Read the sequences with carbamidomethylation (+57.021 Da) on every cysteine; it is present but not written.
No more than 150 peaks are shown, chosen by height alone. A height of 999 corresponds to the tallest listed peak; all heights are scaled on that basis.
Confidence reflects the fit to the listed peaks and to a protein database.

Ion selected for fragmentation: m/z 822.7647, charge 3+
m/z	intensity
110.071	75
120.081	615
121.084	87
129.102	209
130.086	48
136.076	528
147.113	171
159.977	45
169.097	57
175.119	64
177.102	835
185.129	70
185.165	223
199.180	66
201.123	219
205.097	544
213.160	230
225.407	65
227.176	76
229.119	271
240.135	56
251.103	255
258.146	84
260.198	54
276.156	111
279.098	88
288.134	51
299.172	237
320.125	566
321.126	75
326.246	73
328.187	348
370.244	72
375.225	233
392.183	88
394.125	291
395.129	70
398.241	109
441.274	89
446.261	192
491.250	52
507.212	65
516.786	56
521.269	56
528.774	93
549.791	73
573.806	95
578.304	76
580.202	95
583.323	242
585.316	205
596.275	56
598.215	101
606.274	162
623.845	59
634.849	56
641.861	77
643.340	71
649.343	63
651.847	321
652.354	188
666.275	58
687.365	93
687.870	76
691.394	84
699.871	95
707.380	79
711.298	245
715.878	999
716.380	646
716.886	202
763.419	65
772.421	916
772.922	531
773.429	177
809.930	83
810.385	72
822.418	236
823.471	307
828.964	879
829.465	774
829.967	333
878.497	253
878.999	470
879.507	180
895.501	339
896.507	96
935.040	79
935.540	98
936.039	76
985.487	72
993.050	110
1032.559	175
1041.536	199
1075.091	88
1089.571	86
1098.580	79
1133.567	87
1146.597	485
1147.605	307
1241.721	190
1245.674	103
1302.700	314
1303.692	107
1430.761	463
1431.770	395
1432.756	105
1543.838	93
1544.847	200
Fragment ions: 147.113 y1+, 276.156 y2+, 375.225 y3+, 446.261 y4+, 583.323 y5+, 895.501 y9+, 1032.559 y10+, 516.786 y10++, 1089.571 y11+, 1146.597 y12+, 573.806 y12++, 1245.674 y13+, 1302.700 y14+, 651.847 y14++, 687.365 y15++, 1430.761 y16+, 715.878 y16++, 1543.838 y17+, 772.421 y17++, 828.964 y18++, 878.497 y19++, 935.040 y20++, 205.097 b2+, 320.125 b3+, 598.215 b5+, 711.298 b6+, 129.102 y1-H2O+, 130.086 y1-NH3+, 258.146 y2-H2O+, 643.340 y14-NH3++, 763.419 y17-H2O++, 580.202 b5-H2O+, 177.102 a2+, 185.129 int. AL, 185.165 int. LV-CO, 199.180 int. II-CO, 201.123 int. DL-CO, 213.160 int. LV, 227.176 int. II, 229.119 int. DL, 251.103 int. DY-CO, 279.098 int. DY, 299.172 int. IGAG, 326.246 int. LVI, 328.187 int. DLV, 392.183 int. YDL, 394.125 int. DYD, 441.274 int. DLVI, 491.250 int. YDLV, 507.212 int. DYDL, 110.071 immonium H, 120.081 immonium F, 136.076 immonium Y, 121.084 immonium F M+1, 321.126 b3+ M+1, 395.129 int. DYD M+1, 652.354 y14++ M+1, 687.870 y15++ M+1, 716.380 y16++ M+1, 716.886 y16++ M+2, 772.922 y17++ M+1, 773.429 y17++ M+2, 829.465 y18++ M+1, 829.967 y18++ M+2, 878.999 y19++ M+1, 879.507 y19++ M+2, 896.507 y9+ M+1, 935.540 y20++ M+1, 936.039 y20++ M+2, 1147.605 y12+ M+1, 1431.770 y16+ M+1
Suggested sequence: GFDYDLVIIGAGVGGHGAALHAVEK [99%]
Modified residues: none
Monoisotopic mass: 2465.2703 Da
Precursor mass error: +0.8 ppm
Matched intensity: 83%
Bonds covered: 19 of 24

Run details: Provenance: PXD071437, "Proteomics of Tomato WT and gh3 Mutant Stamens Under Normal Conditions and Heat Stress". The sample is from Solanum lycopersicum. Conditions of this sample: strain: Micro-Tom; material: stamens from 10 mm floral buds. The peptides result from digestion with trypsin. The experiment used Q Exactive as its mass spectrometer.